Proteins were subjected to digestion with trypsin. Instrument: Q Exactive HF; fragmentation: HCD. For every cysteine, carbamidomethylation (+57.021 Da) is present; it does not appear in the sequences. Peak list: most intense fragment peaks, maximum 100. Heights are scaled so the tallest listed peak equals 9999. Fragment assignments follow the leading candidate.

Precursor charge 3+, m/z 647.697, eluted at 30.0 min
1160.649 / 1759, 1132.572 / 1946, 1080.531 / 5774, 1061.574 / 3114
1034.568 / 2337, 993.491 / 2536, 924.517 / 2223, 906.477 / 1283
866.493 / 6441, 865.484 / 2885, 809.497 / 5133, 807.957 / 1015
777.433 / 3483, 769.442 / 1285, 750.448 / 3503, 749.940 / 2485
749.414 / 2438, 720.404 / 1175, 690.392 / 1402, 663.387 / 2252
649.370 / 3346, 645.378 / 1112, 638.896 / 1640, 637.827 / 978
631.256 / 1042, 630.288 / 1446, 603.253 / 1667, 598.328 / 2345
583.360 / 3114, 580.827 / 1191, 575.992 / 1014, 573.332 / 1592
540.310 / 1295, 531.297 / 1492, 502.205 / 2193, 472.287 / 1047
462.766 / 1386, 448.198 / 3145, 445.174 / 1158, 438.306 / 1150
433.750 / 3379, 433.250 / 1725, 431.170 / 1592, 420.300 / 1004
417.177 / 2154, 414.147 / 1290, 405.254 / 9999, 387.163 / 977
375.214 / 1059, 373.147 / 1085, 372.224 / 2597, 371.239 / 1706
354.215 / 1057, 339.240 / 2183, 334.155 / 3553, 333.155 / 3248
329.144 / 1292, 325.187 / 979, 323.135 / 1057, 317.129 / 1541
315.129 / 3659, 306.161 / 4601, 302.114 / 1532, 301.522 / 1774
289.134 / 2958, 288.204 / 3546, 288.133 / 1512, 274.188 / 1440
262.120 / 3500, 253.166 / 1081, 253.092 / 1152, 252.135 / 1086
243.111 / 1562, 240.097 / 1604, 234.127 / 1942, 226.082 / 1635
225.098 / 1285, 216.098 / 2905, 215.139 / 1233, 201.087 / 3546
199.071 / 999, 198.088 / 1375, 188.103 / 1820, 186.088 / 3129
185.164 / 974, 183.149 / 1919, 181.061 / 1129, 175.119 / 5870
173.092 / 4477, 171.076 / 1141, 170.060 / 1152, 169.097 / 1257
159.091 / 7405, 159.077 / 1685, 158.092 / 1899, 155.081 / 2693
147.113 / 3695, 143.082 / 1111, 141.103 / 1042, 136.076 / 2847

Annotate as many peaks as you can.
y1 +K at 147.113; y4 +PGA at 372.224; y6 +PA at 540.310; y8 +LR at 809.497; y8 2+ at 405.254; y9 +N[+0.9840] at 924.517; y9 2+ at 462.766; y10 +H at 1061.574; y10 2+ at 531.297; y11 +V at 1160.649; y11 2+ at 580.827; y14 2+ +PLK at 749.940; b2 +AE at 201.087; b3 +Q at 329.144; b10 at 1132.572; y4-H2O at 354.215; a2 at 173.092; internal NPL at 325.187; internal PLK at 339.240; internal PLKV at 438.306; internal PLKVHN[+0.9840] at 690.392; y14 2+ isotope at 750.448

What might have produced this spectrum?
AEQNPLKVHN[+0.9840]LRPAPGAK
Conf.: high